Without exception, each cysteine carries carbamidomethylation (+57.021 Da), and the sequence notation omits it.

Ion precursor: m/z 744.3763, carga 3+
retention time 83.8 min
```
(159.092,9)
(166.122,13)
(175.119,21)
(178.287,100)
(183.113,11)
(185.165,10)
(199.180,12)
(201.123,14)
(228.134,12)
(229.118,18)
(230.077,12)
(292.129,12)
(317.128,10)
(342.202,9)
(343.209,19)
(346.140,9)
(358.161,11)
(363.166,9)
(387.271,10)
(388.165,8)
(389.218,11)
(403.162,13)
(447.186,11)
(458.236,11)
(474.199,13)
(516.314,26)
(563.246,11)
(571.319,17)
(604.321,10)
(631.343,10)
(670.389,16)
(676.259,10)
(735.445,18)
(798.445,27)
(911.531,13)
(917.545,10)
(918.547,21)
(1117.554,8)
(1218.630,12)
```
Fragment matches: 175.119 is y1; 343.209 is y3; 458.236 is y4; 571.319 is y5; 670.389 is y6; 798.445 is y7; 911.531 is y8; 1218.630 is y10; 230.077 is b2; 389.218 is internal FIQ
Peptide call: DNANVTIDAVCFIQVIDAPR
Match confidence: 90%
Modified residues: only the fixed ones; Molecular formula: C96H155N27O32S; Monoisotopic mass: 2230.1052 Da; Precursor error: +0.8 ppm; Share of listed intensity explained: 26%; Backbone bonds with an ion: 9 of 19; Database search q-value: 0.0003; Species: Escherichia coli; Measured neutral mass: 2230.107 Da

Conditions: Source organism: Escherichia coli. Sample details: run type: fraction series; strain: K12; material: affinity pull-down eluate from cell lysate; genotype: SPA-tagged nusG; treatment: anti-FLAG pull-down, bait NusG; extract: sulfo-SDA crosslinked tryptic peptides, peptide size exclusion fraction; fraction: SEC fraction 08. The protease used was trypsin. The peptides were measured on Orbitrap Fusion Lumos.